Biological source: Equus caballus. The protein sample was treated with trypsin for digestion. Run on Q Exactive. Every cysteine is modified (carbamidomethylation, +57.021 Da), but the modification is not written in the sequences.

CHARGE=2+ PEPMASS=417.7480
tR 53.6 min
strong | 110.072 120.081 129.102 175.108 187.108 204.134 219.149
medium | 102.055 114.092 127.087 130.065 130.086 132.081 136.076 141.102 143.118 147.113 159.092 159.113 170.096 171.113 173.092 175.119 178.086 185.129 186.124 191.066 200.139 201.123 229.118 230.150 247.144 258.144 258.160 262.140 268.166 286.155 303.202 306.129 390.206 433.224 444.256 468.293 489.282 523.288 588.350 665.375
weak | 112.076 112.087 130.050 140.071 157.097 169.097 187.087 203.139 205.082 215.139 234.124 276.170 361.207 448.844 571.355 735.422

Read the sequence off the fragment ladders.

Given a precursor m/z of 417.7480 and a charge of 2+, the neutral mass equals 833.481 Da.

Beginning at water plus a proton (19.018), read the y ions from the C-terminus:
y1 147.113: +128.095 = K
y2 204.134: +57.021 = G
y3 303.202: +99.068 = V
y4 489.282: +186.080 = W
y5 588.350: +99.068 = V
y6 735.422: +147.072 = F
MH+ exceeds the last y ion by 99.07, corresponding to V

The matched peptide is VFVWVGK, calculated mass 833.480 Da.

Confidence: 0.99
Labelled peaks: 120.081 = Imm-F, 129.102 = y(1)-H2O+, 130.086 = y(1)-NH3+, 147.113 = y(1)+, 159.092 = Imm-W, 186.124 = y(2)-H2O+, 187.108 = y(2)-NH3+, 204.134 = y(2)+, 219.149 = a(2)+, 247.144 = b(2)+, 303.202 = y(3)+, 433.224 = int. FVW, 489.282 = y(4)+, 588.350 = y(5)+, 735.422 = y(6)+